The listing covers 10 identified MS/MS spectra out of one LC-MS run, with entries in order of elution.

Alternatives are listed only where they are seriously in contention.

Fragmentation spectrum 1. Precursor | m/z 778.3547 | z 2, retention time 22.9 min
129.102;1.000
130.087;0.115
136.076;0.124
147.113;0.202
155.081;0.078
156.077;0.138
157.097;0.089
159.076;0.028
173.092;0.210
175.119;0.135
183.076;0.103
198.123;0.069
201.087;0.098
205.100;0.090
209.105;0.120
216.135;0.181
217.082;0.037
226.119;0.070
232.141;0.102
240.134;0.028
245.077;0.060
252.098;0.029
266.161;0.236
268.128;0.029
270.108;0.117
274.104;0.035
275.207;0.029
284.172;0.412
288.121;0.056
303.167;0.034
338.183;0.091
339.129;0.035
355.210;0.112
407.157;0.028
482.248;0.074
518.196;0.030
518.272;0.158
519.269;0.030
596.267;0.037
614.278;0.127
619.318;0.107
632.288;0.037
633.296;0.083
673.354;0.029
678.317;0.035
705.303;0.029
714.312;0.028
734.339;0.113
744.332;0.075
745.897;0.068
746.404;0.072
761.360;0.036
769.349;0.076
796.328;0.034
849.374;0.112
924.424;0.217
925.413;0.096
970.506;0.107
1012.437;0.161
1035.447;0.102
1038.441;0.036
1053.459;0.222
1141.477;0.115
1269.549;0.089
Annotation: 129.10 [y1-H2O] | 130.09 [y1-NH3] | 136.08 [Y immonium] | 147.11 [y1] | 159.08 [internal-AS] | 173.09 [a2] | 183.08 [b2-H2O] | 198.12 [internal-SK-H2O] | 201.09 [b2] | 209.11 [internal-AH] | 216.14 [internal-SK] | 266.16 [y2-H2O] | 270.11 [b3-H2O] | 284.17 [y2] | 288.12 [b3] | 303.17 [internal-SSK] | 338.18 [y3-NH3] | 355.21 [y3] | 407.16 [internal-YQD] | 518.27 [y4] | 614.28 [b6-H2O] | 632.29 [b6] | 633.30 [y5] | 678.32 [y11 2+] | 705.30 [b12 2+] | 744.33 [y6-NH3] | 761.36 [y6] | 769.35 [precursor-H2O 2+] | 924.42 [y7] | 1035.45 [y8-H2O] | 1038.44 [b9] | 1053.46 [y8]
Sequence: EASSKEYQDYAHK (0.99)
Formula: C67H98N18O25

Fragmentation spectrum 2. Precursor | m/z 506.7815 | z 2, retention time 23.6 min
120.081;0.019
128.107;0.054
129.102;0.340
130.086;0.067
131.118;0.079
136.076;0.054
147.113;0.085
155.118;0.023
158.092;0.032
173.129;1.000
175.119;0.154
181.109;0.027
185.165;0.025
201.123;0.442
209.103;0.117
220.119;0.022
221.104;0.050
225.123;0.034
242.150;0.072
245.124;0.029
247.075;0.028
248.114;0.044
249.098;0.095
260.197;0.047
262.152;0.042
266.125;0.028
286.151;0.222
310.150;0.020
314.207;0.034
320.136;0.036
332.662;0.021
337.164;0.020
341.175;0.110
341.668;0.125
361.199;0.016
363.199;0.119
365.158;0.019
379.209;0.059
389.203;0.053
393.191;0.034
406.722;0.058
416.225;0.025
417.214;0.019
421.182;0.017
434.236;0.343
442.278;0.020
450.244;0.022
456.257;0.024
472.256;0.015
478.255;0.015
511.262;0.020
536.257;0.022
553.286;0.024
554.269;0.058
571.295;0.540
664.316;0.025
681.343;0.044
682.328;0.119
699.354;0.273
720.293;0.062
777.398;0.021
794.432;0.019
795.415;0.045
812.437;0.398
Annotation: 158.09 [y1-NH3] | 173.13 [a2] | 175.12 [y1] | 181.11 [internal-HA-CO] | 201.12 [b2] | 209.10 [internal-HA] | 242.15 [internal-LQ] | 245.12 [y2-NH3] | 262.15 [y2] | 266.13 [internal-QH] | 286.15 [y5 2+] | 310.15 [internal-HAT] | 314.21 [b3] | 337.16 [internal-QHA] | 341.18 [y6-H2O 2+] | 341.67 [y6-NH3 2+] | 363.20 [y3] | 379.21 [internal-LQH] | 406.72 [y7 2+] | 416.23 [y4-H2O] | 417.21 [y4-NH3] | 434.24 [y4] | 450.24 [internal-LQHA] | 456.26 [y8 2+] | 553.29 [y5-H2O] | 554.27 [y5-NH3] | 571.30 [y5] | 681.34 [y6-H2O] | 682.33 [y6-NH3] | 699.35 [y6] | 794.43 [y7-H2O] | 795.42 [y7-NH3] | 812.44 [y7]
Sequence: TVLQHATSR (0.99)
Formula: C42H73N15O14

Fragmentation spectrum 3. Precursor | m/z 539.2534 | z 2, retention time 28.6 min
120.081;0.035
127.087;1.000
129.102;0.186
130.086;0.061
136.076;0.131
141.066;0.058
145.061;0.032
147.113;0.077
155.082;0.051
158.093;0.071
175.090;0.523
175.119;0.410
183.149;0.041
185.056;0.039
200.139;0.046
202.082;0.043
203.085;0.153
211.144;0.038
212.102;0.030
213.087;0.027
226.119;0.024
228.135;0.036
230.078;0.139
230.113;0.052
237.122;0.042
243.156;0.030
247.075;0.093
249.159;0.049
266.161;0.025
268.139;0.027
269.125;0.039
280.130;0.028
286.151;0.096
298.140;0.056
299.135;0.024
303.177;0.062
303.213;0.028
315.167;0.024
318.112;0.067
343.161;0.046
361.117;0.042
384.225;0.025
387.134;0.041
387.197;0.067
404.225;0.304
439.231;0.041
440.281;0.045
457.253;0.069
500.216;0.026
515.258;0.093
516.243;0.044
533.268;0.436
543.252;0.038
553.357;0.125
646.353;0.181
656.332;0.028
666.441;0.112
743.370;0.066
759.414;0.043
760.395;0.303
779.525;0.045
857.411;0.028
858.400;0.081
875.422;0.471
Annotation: 158.09 [y1-NH3] | 175.09 [a2] | 175.12 [y1] | 200.14 [internal-NI-CO] | 202.08 [internal-DN-CO] | 203.09 [b2] | 212.10 [internal-TQ-H2O] | 228.14 [internal-NI] | 230.08 [internal-DN] | 230.11 [internal-TQ] | 247.08 [internal-MD] | 286.15 [y2-NH3] | 303.18 [y2] | 315.17 [y5-NH3 2+] | 318.11 [b3] | 343.16 [internal-DNI] | 361.12 [internal-MDN] | 387.20 [y3-NH3] | 404.23 [y3] | 515.26 [y4-H2O] | 516.24 [y4-NH3] | 533.27 [y4] | 646.35 [y5] | 743.37 [y6-NH3] | 760.40 [y6] | 857.41 [y7-H2O] | 858.40 [y7-NH3] | 875.42 [y7]
Sequence: AMDNIETQR (0.99)
Formula: C42H72N14O17S

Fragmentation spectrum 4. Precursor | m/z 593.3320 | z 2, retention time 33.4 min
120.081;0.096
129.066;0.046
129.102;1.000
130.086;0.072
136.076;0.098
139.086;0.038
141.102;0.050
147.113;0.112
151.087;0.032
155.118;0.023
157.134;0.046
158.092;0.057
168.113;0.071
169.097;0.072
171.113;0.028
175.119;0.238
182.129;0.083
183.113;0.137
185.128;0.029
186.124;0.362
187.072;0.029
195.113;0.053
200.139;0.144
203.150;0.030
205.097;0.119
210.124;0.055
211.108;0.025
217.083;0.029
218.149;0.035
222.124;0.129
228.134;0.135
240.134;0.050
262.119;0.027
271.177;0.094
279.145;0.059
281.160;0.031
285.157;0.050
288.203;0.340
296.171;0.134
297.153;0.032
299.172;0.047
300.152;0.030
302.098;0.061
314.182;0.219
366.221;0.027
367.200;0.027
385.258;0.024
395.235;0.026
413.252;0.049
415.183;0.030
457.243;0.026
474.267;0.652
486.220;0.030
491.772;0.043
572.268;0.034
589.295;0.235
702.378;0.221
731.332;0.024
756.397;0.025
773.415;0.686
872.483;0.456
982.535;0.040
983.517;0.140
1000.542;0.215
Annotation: 157.13 [internal-AI-CO] | 158.09 [y1-NH3] | 168.11 [b2-H2O] | 169.10 [b2-NH3] | 171.11 [internal-VA] | 175.12 [y1] | 185.13 [internal-AI] | 186.12 [b2] | 187.07 [internal-GE] | 200.14 [internal-QV-CO] | 228.13 [internal-QV] | 271.18 [y2-NH3] | 288.20 [y2] | 296.17 [b3-H2O] | 297.15 [b3-NH3] | 299.17 [internal-QVA] | 302.10 [internal-DGE] | 314.18 [b3] | 385.26 [a4] | 413.25 [b4] | 415.18 [internal-IDGE] | 457.24 [y4-NH3] | 474.27 [y4] | 491.77 [y9-H2O 2+] | 572.27 [y5-NH3] | 589.30 [y5] | 702.38 [y6] | 773.42 [y7] | 872.48 [y8] | 982.54 [y9-H2O] | 983.52 [y9-NH3] | 1000.54 [y9]
Sequence: GKQVAIDGELR (0.99)
Formula: C50H88N16O17

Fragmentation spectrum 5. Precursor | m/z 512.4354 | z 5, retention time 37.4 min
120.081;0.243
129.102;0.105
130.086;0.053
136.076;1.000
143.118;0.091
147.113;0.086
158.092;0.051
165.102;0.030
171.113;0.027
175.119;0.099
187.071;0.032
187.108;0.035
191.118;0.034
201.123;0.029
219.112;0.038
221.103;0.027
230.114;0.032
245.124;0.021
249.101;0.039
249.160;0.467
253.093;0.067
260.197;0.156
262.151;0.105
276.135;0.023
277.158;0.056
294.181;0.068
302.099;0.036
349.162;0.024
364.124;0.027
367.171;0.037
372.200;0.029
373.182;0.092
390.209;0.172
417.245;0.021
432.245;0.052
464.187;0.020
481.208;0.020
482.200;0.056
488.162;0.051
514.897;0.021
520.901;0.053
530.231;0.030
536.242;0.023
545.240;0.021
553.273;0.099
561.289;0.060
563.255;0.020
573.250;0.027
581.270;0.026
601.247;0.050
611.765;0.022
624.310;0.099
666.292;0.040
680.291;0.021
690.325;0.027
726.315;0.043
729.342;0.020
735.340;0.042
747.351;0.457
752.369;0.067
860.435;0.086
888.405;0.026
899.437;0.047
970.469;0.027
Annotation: 120.08 [F immonium] | 136.08 [Y immonium] | 158.09 [y1-NH3] | 175.12 [y1] | 191.12 [internal-AF-CO] | 219.11 [internal-AF] | 230.11 [b2] | 245.12 [y2-NH3] | 253.09 [internal-HD] | 262.15 [y2] | 276.14 [internal-FQ] | 349.16 [b3-H2O] | 367.17 [b3] | 372.20 [y3-H2O] | 373.18 [y3-NH3] | 390.21 [y3] | 464.19 [b4-H2O] | 481.21 [internal-HDVE] | 482.20 [b4] | 530.23 [b14 3+] | 536.24 [y4-NH3] | 553.27 [y4] | 563.26 [b5-H2O] | 581.27 [b5] | 624.31 [y5] | 726.32 [b13 2+] | 735.34 [y6-NH3] | 752.37 [y6] | 899.44 [y7] | 970.47 [y8]
Sequence: TQHDVEVM[Oxidation]THEAGHAFQAYQSR (0.99)
Formula: C108H160N34O37S

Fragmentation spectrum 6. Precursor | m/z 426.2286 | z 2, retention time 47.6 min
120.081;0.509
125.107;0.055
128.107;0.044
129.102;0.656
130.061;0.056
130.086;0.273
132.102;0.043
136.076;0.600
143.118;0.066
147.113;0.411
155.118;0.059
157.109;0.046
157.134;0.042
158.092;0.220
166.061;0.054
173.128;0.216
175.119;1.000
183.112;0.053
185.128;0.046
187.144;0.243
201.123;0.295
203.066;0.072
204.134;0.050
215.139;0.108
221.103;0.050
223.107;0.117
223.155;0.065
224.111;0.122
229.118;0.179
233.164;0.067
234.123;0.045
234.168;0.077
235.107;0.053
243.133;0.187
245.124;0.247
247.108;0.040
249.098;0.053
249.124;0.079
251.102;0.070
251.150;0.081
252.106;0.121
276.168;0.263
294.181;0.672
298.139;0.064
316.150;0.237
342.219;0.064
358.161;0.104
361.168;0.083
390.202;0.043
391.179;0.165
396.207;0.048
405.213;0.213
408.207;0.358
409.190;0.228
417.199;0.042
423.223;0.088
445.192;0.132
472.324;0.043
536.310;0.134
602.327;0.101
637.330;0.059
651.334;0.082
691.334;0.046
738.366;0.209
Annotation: 120.08 [F immonium] | 129.10 [y1-H2O] | 130.09 [y1-NH3] | 147.11 [y1] | 173.13 [a2] | 183.11 [b2-H2O] | 201.12 [b2] | 276.17 [y2-H2O] | 294.18 [y2] | 298.14 [b3-H2O] | 316.15 [b3] | 358.16 [internal-DLE] | 390.20 [internal-LEF] | 405.21 [y3-H2O] | 423.22 [y3] | 445.19 [internal-SDLE] | 536.31 [y4] | 651.33 [y5] | 738.37 [y6]
Sequence: LSDLEFK (0.99)
Formula: C39H62N8O13

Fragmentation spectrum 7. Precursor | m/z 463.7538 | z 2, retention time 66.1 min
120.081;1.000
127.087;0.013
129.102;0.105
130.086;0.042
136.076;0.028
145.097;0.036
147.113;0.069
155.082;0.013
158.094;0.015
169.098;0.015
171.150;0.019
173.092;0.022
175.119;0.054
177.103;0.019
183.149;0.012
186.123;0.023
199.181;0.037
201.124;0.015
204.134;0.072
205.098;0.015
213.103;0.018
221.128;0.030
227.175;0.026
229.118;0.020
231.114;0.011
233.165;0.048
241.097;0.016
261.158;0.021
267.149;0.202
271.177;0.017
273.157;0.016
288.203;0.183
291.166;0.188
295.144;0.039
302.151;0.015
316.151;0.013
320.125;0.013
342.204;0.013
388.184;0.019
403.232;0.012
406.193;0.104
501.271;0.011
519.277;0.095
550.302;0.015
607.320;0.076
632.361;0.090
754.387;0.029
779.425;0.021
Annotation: 120.08 [F immonium] | 129.10 [y1-H2O] | 130.09 [y1-NH3] | 147.11 [y1] | 186.12 [y2-H2O] | 199.18 [internal-IL-CO] | 201.12 [internal-LD-CO] | 204.13 [y2] | 227.18 [internal-IL] | 229.12 [internal-LD] | 233.17 [internal-FI-CO] | 261.16 [internal-FI] | 267.15 [a2] | 273.16 [y3-H2O] | 291.17 [y3] | 295.14 [b2] | 316.15 [internal-LDS] | 342.20 [internal-ILD] | 388.18 [y4-H2O] | 406.19 [y4] | 501.27 [y5-H2O] | 519.28 [y5] | 632.36 [y6] | 779.43 [y7]
Sequence: FFILDSGK (0.99)
Formula: C45H67N9O12
Looks chimeric with: ATFGFDLR, charge 2, m/z 463.74; its peaks: 173.09 [b2] | 175.12 [y1] | 288.20 [y2] | 403.23 [y3] | 550.30 [y4] | 607.32 [y5] | 754.39 [y6]

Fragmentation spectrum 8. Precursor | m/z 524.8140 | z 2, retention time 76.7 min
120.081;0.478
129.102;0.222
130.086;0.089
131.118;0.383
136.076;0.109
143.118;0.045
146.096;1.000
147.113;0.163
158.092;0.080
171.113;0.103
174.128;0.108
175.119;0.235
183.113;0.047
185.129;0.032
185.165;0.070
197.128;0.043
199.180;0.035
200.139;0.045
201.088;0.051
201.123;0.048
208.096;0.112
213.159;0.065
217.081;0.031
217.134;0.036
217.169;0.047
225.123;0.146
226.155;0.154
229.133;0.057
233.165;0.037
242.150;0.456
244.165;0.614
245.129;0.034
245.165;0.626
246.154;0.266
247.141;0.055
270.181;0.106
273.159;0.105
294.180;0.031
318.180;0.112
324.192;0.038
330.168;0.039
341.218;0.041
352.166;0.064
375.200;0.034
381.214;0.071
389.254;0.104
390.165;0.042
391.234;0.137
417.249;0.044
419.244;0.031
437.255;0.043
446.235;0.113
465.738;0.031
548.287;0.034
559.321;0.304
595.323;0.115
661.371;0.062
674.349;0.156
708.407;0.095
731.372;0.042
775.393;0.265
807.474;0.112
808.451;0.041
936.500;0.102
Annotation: 120.08 [F immonium] | 129.10 [y1-H2O] | 130.09 [y1-NH3] | 147.11 [y1] | 225.12 [b2-NH3] | 226.16 [y2-H2O] | 242.15 [b2] | 244.17 [y2] | 270.18 [internal-VLG] | 318.18 [internal-LGF] | 324.19 [b3-NH3] | 341.22 [b3] | 352.17 [internal-GFF] | 391.23 [y3] | 417.25 [internal-VLGF] | 595.32 [y5] | 708.41 [y6] | 807.47 [y7]
Sequence: LQVLGFFPK (0.99)
Formula: C53H81N11O11

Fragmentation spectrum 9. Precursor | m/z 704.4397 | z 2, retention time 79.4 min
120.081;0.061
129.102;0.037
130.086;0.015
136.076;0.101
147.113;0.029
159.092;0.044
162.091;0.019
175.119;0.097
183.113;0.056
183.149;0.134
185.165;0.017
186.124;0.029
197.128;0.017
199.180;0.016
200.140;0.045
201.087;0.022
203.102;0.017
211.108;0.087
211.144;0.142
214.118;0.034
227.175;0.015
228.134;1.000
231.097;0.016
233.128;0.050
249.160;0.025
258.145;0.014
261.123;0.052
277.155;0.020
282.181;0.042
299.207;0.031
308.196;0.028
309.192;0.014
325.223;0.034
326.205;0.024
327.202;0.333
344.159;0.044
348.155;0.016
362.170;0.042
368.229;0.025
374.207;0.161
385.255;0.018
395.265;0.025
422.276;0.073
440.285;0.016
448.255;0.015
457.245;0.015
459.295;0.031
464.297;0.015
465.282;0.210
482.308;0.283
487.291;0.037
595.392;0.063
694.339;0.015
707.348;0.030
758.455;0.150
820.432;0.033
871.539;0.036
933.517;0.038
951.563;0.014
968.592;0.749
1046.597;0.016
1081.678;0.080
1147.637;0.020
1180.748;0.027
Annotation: 136.08 [Y immonium] | 175.12 [y1] | 183.15 [internal-LP-CO] | 186.12 [internal-NV-CO] | 200.14 [a2] | 211.11 [b2-NH3] | 211.14 [internal-LP] | 214.12 [internal-NV] | 228.13 [b2] | 249.16 [internal-IY-CO] | 277.16 [internal-IY] | 299.21 [a3] | 308.20 [internal-IPP] | 309.19 [b3-H2O] | 327.20 [b3] | 368.23 [y3-NH3] | 374.21 [internal-PIY] | 385.26 [y3] | 422.28 [b4-H2O] | 440.29 [b4] | 464.30 [y4-H2O] | 465.28 [y4-NH3] | 482.31 [y4] | 487.29 [internal-LPIY] | 595.39 [y5] | 758.46 [y6] | 871.54 [y7] | 951.56 [y8-NH3] | 968.59 [y8] | 1081.68 [y9] | 1180.75 [y10]
Sequence: LNVLPIYIPPLR (0.99)
Formula: C69H114N16O15

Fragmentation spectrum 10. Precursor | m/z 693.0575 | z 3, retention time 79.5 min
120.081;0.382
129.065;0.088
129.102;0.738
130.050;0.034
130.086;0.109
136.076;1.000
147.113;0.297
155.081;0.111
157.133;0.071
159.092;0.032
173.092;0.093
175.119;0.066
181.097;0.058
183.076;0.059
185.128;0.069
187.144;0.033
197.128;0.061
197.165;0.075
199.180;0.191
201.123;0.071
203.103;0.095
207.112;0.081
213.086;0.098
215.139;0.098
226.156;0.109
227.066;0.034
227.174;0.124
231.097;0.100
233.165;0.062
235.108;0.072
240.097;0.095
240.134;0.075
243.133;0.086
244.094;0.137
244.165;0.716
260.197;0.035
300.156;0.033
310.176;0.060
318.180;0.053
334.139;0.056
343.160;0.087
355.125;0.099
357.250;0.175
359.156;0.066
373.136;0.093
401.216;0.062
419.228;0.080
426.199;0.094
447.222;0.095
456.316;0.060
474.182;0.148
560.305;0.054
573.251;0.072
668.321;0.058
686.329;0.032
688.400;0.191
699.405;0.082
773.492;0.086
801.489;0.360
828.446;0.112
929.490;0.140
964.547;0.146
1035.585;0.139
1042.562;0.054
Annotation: 120.08 [F immonium] | 129.10 [y1-H2O] | 130.09 [y1-NH3] | 136.08 [Y immonium] | 147.11 [y1] | 157.13 [internal-AL-CO] | 185.13 [internal-AL] | 187.14 [internal-LT-CO] | 197.13 [internal-LT-H2O] | 199.18 [internal-LL-CO] | 203.10 [internal-TE-CO] | 207.11 [internal-YA-CO] | 213.09 [internal-TE-H2O] | 215.14 [internal-LT] | 226.16 [y2-H2O] | 227.17 [internal-LL] | 231.10 [internal-TE] | 235.11 [internal-YA] | 243.13 [internal-LE] | 244.09 [internal-QD] | 244.17 [y2] | 300.16 [internal-LEG] | 318.18 [internal-GFI] | 334.14 [internal-EGF] | 343.16 [internal-QDV] | 355.13 [internal-EQD-H2O] | 357.25 [y3] | 359.16 [internal-TEQ] | 373.14 [internal-EQD] | 447.22 [internal-LEGF] | 456.32 [y4] | 474.18 [internal-TEQD] | 688.40 [b6] | 699.41 [y6] | 773.49 [a7] | 801.49 [b7] | 828.45 [y7] | 929.49 [y8] | 964.55 [b8] | 1035.59 [b9] | 1042.56 [y9]
Sequence: KLLEGFIYALTEQDVLPK (0.99)
Formula: C98H157N21O28

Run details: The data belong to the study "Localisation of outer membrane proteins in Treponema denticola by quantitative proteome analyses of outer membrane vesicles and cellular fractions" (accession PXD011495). organism=Treponema denticola ATCC 35405. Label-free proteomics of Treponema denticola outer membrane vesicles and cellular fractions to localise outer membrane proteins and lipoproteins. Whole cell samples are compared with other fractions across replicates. Experimental condition: strain: ATCC 35405. The digest was prepared with trypsin. Tandem mass spectra were obtained on Q Exactive.